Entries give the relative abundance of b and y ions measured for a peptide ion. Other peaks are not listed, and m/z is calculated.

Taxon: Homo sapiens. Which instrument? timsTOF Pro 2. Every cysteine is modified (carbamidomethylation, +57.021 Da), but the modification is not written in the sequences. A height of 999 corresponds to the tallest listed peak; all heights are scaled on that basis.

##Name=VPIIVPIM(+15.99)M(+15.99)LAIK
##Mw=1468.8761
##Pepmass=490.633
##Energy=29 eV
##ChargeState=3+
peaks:
948.526 <285> (y8)
738.389 <885> (y6)
591.353 <639> (y5)
522.365 <651> (b5)
423.297 <999> (b4)
310.213 <904> (b3)

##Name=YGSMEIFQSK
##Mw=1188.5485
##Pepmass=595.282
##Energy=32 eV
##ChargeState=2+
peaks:
1026.492 <606> (y9)
969.471 <858> (y8)
882.439 <469> (y7)
828.360 <220> (b7)
751.398 <954> (y6)
681.291 <496> (b6)
622.356 <682> (y5)
568.207 <551> (b5)
509.272 <999> (y4)
439.165 <410> (b4)
362.203 <365> (y3)
308.124 <348> (b3)
234.145 <469> (y2)

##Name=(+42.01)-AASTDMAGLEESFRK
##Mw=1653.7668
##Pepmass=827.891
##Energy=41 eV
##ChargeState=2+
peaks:
1036.542 <309> (y9)
965.505 <412> (y8)
908.484 <252> (y7)
795.400 <999> (y6)
747.298 <259> (b8)
690.276 <297> (b7)
666.357 <888> (y5)
619.239 <583> (b6)
537.314 <549> (y4)
488.199 <564> (b5)
373.172 <400> (b4)

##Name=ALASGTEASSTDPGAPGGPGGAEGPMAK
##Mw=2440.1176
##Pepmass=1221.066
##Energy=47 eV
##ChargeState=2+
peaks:
1350.647 <387> (y16)
1316.596 <651> (b15)
1196.573 <432> (y14)
1125.536 <535> (y13)
1091.485 <451> (b12)
914.440 <638> (y10)
701.346 <999> (b8)
630.309 <638> (b7)
503.265 <844> (y5)

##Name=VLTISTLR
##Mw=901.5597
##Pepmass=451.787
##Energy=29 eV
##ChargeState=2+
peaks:
803.499 <170> (y7)
690.414 <999> (y6)
589.367 <399> (y5)
476.283 <225> (y4)
427.292 <63> (b4)
389.251 <195> (y3)
314.207 <173> (b3)
288.203 <140> (y2)